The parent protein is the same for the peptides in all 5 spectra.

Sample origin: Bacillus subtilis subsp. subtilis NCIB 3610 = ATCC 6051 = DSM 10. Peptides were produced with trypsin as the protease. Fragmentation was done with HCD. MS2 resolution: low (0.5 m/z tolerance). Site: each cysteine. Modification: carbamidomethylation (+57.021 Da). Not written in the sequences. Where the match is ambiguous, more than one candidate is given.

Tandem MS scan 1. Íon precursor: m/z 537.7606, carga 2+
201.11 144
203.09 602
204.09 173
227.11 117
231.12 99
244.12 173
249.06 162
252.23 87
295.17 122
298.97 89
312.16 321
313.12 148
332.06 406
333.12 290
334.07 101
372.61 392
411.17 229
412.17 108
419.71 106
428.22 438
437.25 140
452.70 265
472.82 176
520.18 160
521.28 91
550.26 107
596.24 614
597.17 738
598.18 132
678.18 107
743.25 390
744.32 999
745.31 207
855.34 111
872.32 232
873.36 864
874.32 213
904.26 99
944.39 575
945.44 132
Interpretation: MAEFGQVHR (confidence 99%)
Matched peaks:
201.11 144 (?)
203.09 602 (b2)
204.09 173 (?)
227.11 117 (?)
231.12 99 (?)
244.12 173 (?)
249.06 162 (?)
252.23 87 (?)
295.17 122 (y2-NH3)
298.97 89 (?)
312.16 321 (y2)
313.12 148 (?)
332.06 406 (b3)
333.12 290 (?)
334.07 101 (?)
372.61 392 (y6++)
411.17 229 (y3)
412.17 108 (?)
419.71 106 (?)
428.22 438 (?)
437.25 140 (?)
452.70 265 (?)
472.82 176 (?)
520.18 160 (?)
521.28 91 (?)
550.26 107 (?)
596.24 614 (y5)
597.17 738 (?)
598.18 132 (?)
678.18 107 (?)
743.25 390 (y6)
744.32 999 (?)
745.31 207 (?)
855.34 111 (y7-NH3)
872.32 232 (y7)
873.36 864 (?)
874.32 213 (?)
904.26 99 (?)
944.39 575 (?)
945.44 132 (?)

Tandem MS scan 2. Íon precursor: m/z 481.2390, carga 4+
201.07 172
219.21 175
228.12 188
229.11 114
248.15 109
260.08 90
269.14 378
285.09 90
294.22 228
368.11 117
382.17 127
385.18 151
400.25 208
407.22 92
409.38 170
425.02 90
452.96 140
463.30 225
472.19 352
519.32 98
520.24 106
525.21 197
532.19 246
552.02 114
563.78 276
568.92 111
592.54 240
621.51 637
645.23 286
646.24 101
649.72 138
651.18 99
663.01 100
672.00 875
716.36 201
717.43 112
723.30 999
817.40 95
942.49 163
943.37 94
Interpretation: FAMKPMNCPGHMLIFK (confidence 99%)
Matched peaks:
201.07 172 (b2-H2O)
219.21 175 (b2)
228.12 188 (?)
229.11 114 (?)
248.15 109 (?)
260.08 90 (?)
269.14 378 (?)
285.09 90 (?)
294.22 228 (y2)
368.11 117 (?)
382.17 127 (?)
385.18 151 (?)
400.25 208 (?)
407.22 92 (y3)
409.38 170 (?)
425.02 90 (?)
452.96 140 (?)
463.30 225 (?)
472.19 352 (y8++)
519.32 98 (?)
520.24 106 (y4)
525.21 197 (y13+++)
532.19 246 (?)
552.02 114 (y9++)
563.78 276 (?)
568.92 111 (y14+++)
592.54 240 (?)
621.51 637 (?)
645.23 286 (?)
646.24 101 (?)
649.72 138 (?)
651.18 99 (?)
663.01 100 (?)
672.00 875 (?)
716.36 201 (?)
717.43 112 (?)
723.30 999 (y12++)
817.40 95 (?)
942.49 163 (y8)
943.37 94 (y8 13C)

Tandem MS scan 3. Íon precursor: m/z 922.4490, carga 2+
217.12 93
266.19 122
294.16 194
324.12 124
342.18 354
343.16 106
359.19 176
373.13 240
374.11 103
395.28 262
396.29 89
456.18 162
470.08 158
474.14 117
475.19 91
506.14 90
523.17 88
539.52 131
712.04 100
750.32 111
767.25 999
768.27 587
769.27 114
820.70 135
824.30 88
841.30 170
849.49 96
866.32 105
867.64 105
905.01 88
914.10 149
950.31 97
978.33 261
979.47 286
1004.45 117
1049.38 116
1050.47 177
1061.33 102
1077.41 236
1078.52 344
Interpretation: FGHQQNEHVPFQTFK (confidence 99%)
Matched peaks:
217.12 93 (?)
266.19 122 (?)
294.16 194 (y2)
324.12 124 (b3-H2O)
342.18 354 (b3)
343.16 106 (?)
359.19 176 (?)
373.13 240 (?)
374.11 103 (?)
395.28 262 (y3)
396.29 89 (y3 13C)
456.18 162 (?)
470.08 158 (b4)
474.14 117 (?)
475.19 91 (?)
506.14 90 (y4-NH3)
523.17 88 (y4)
539.52 131 (?)
712.04 100 (b6)
750.32 111 (y6-NH3)
767.25 999 (y6)
768.27 587 (y6 13C)
769.27 114 (?)
820.70 135 (?)
824.30 88 (b7-NH3)
841.30 170 (b7)
849.49 96 (?)
866.32 105 (y7)
867.64 105 (?)
905.01 88 (?)
914.10 149 (?)
950.31 97 (?)
978.33 261 (b8)
979.47 286 (?)
1004.45 117 (?)
1049.38 116 (?)
1050.47 177 (?)
1061.33 102 (?)
1077.41 236 (b9)
1078.52 344 (?)

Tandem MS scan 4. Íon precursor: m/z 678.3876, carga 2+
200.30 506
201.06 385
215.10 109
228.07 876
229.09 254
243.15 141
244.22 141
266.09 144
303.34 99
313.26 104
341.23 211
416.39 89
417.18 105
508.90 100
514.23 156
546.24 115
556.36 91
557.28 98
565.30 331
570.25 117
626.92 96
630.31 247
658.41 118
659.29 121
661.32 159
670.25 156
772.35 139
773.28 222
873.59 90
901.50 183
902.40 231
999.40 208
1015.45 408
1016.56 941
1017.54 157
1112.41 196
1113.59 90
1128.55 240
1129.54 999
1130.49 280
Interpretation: NIINENLEIKR (confidence 99%)
Matched peaks:
200.30 506 (?)
201.06 385 (?)
215.10 109 (?)
228.07 876 (b2)
229.09 254 (?)
243.15 141 (?)
244.22 141 (?)
266.09 144 (?)
303.34 99 (?)
313.26 104 (a3)
341.23 211 (b3)
416.39 89 (?)
417.18 105 (?)
508.90 100 (?)
514.23 156 (?)
546.24 115 (?)
556.36 91 (?)
557.28 98 (?)
565.30 331 (y9++)
570.25 117 (?)
626.92 96 (?)
630.31 247 (?)
658.41 118 (y5)
659.29 121 (?)
661.32 159 (?)
670.25 156 (?)
772.35 139 (y6)
773.28 222 (?)
873.59 90 (?)
901.50 183 (y7)
902.40 231 (?)
999.40 208 (?)
1015.45 408 (y8)
1016.56 941 (?)
1017.54 157 (?)
1112.41 196 (?)
1113.59 90 (?)
1128.55 240 (y9)
1129.54 999 (?)
1130.49 280 (?)

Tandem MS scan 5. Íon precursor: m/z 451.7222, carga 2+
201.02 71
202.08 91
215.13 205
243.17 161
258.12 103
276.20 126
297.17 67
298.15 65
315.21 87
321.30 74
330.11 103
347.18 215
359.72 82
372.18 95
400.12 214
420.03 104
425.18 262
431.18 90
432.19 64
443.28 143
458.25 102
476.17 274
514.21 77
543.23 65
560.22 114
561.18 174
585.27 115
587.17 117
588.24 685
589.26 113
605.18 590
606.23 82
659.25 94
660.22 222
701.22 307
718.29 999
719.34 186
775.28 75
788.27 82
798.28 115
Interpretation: NSLYSYR (confidence 98%)
Matched peaks:
201.02 71 (?)
202.08 91 (b2)
215.13 205 (?)
243.17 161 (?)
258.12 103 (?)
276.20 126 (?)
297.17 67 (b3-H2O)
298.15 65 (?)
315.21 87 (b3)
321.30 74 (y2-NH3)
330.11 103 (?)
347.18 215 (?)
359.72 82 (?)
372.18 95 (?)
400.12 214 (?)
420.03 104 (?)
425.18 262 (y3)
431.18 90 (?)
432.19 64 (?)
443.28 143 (?)
458.25 102 (?)
476.17 274 (?)
514.21 77 (?)
543.23 65 (?)
560.22 114 (?)
561.18 174 (?)
585.27 115 (?)
587.17 117 (?)
588.24 685 (y4)
589.26 113 (y4 13C)
605.18 590 (?)
606.23 82 (?)
659.25 94 (?)
660.22 222 (?)
701.22 307 (y5)
718.29 999 (?)
719.34 186 (?)
775.28 75 (?)
788.27 82 (y6)
798.28 115 (?)

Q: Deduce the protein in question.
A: Threonine--tRNA ligase 2 (thrZ, P18256).

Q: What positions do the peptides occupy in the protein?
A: NIINENLEIKR (129-139), FAMKPMNCPGHMLIFK (329-344), NSLYSYR (345-351), MAEFGQVHR (357-365), FGHQQNEHVPFQTFK (612-626).

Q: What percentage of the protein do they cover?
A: 9% (58 of 638 residues).